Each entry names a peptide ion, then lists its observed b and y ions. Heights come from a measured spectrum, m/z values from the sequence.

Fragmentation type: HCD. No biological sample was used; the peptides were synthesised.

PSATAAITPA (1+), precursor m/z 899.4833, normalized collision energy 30
187.108	9 [y(2)]
256.129	15 [b(3)]
357.177	25 [b(4)]
428.214	20 [b(5)]
499.251	100 [b(6)]
612.335	38 [b(7)]
713.383	28 [b(8)]

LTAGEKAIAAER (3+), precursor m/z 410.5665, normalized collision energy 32
175.119	37 [y(1)]
215.139	22 [b(2)]
304.162	8 [y(2)]
375.199	29 [y(3)]
379.730	30 [y(7)++]
444.251	5 [y(8)++]
446.236	91 [y(4)]
472.762	30 [y(9)++]
508.280	57 [y(10)++]
528.290	1 [b(11)++]
558.804	39 [y(11)++]
559.320	88 [y(5)]
600.335	1 [b(6)]
630.357	100 [y(6)]
671.372	5 [b(7)]
758.452	25 [y(7)]
887.495	4 [y(8)]
944.516	14 [y(9)]

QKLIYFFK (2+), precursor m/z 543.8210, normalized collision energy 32
147.113	53 [y(1)]
257.161	4 [b(2)]
294.181	75 [y(2)]
370.245	9 [b(3)]
441.250	50 [y(3)]
479.792	8 [y(7)++]
483.329	2 [b(4)]
604.313	100 [y(4)]
717.397	53 [y(5)]
830.481	80 [y(6)]
940.529	3 [b(7)]
958.576	5 [y(7)]

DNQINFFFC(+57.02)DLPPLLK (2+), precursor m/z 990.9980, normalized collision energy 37
147.113	6 [y(1)]
230.077	25 [b(2)]
260.197	9 [y(2)]
358.136	26 [b(3)]
373.281	3 [y(3)]
470.334	26 [y(4)]
471.220	5 [b(4)]
567.386	100 [y(5)]
680.471	7 [y(6)]
732.331	2 [b(6)]
795.497	2 [y(7)]
955.528	3 [y(8)]
1102.597	3 [y(9)]
1249.665	2 [y(10)]

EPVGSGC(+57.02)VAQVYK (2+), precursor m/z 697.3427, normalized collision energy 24
147.113	27 [y(1)]
227.103	5 [b(2)]
310.176	54 [y(2)]
326.171	3 [b(3)]
409.245	24 [y(3)]
462.734	3 [y(8)++]
506.250	3 [y(9)++]
534.761	24 [y(10)++]
537.303	24 [y(4)]
584.295	30 [y(11)++]
608.340	44 [y(5)]
632.821	26 [y(12)++]
707.409	22 [y(6)]
867.439	24 [y(7)]
924.461	100 [y(8)]
985.441	3 [b(10)]
1011.493	28 [y(9)]
1068.514	71 [y(10)]
1084.509	6 [b(11)]
1167.583	17 [y(11)]
1247.573	3 [b(12)]

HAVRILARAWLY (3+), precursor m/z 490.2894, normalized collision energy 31
182.081	45 [y(1)]
209.103	13 [b(2)]
232.640	6 [b(4)++]
289.182	2 [b(5)++]
295.165	5 [y(2)]
308.172	1 [b(3)]
345.724	2 [b(6)++]
459.293	4 [b(8)++]
494.812	4 [b(9)++]
581.348	1 [y(9)++]
587.851	20 [b(10)++]
630.882	44 [y(10)++]
644.393	24 [b(11)++]
666.401	100 [y(11)++]
779.420	3 [y(6)]
892.504	2 [y(7)]
1005.588	3 [y(8)]